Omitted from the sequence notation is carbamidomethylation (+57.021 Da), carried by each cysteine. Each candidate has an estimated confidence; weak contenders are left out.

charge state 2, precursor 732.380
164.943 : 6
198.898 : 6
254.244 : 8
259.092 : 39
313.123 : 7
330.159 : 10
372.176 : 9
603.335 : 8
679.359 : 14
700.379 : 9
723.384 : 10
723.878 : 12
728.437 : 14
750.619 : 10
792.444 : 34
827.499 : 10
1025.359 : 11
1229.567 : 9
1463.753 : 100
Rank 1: EELSNVLTQM(ox)RK, probability 0.90
PTMs: oxidation on M10
Chemical formula: C60H106N18O22S
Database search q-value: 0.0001
Assigned peaks: y5 = 679.359, y6 = 792.444, y10^2 = 603.335, b2 = 259.092, b3 = 372.176, y6-CH4SO = 728.437, prec-CH4SO^2 = 700.379, prec-H2O^2 = 723.384, prec-NH3^2 = 723.878, prec = 1463.753

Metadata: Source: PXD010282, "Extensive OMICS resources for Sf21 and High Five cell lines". The study's record names Spodoptera frugiperda and Trichoplusia ni. Sample conditions: strain: High Five; material: cells; extract: tryptic peptides, high pH reversed-phase prefractionated; method: MaxQuant Andromeda peak list, HCD FTMS. Peptides were produced with trypsin as the protease. Where isotope peaks gave a fragment's charge, it was converted to its singly charged m/z.